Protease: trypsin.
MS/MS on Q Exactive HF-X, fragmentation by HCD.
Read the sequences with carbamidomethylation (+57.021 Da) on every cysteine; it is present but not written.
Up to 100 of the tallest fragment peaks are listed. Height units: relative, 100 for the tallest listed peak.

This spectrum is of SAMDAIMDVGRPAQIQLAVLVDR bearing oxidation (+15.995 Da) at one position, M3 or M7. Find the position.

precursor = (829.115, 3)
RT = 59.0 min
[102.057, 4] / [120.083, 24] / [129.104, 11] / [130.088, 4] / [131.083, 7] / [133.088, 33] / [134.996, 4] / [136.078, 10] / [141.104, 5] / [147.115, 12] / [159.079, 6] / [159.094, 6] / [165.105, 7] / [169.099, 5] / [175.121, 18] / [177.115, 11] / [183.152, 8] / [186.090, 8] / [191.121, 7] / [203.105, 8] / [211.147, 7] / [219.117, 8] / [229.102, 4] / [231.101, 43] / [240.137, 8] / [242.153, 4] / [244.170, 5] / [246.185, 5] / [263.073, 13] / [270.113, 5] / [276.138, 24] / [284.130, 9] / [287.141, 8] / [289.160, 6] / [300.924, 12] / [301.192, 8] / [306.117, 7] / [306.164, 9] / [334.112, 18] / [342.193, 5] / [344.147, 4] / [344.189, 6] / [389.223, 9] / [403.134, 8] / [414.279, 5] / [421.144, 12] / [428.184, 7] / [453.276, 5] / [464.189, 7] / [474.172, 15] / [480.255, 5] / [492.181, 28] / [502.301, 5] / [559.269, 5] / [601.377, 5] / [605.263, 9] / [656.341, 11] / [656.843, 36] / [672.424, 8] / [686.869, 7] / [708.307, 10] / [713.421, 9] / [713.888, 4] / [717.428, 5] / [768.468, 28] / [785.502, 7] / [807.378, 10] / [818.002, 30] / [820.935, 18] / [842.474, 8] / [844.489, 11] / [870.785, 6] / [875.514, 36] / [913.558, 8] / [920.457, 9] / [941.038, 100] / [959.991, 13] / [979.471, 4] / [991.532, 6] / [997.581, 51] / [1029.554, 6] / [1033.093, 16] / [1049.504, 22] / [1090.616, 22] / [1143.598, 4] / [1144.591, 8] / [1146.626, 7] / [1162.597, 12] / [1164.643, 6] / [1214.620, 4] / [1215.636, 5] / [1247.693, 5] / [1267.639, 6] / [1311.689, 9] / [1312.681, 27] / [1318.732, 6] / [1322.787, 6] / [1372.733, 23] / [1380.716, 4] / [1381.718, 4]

The modified site is M3, giving SAM(+15.99)DAIMDVGRPAQIQLAVLVDR. The fragment evidence, b5 at 492.181, y17^2 at 941.038 and y18^2 at 997.581, agrees with M3 but not with M7.

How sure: 99%
Peak assignments:
  175.121 y1
  389.223 y3
  502.301 y4
  601.377 y5
  301.192 y5^2
  672.424 y6
  785.502 y7
  913.558 y8
  1322.787 y12
  768.468 y14^2
  818.002 y15^2
  875.514 y16^2
  941.038 y17^2
  997.581 y18^2
  1033.093 y19^2
  1090.616 y20^2
  159.079 b2
  306.117 b3
  421.144 b4
  492.181 b5
  605.263 b6
  403.134 b4-18
  428.184 b5-64
  474.172 b5-18
  131.083 a2
  464.189 a5
  334.112 AM(+15.99)D internal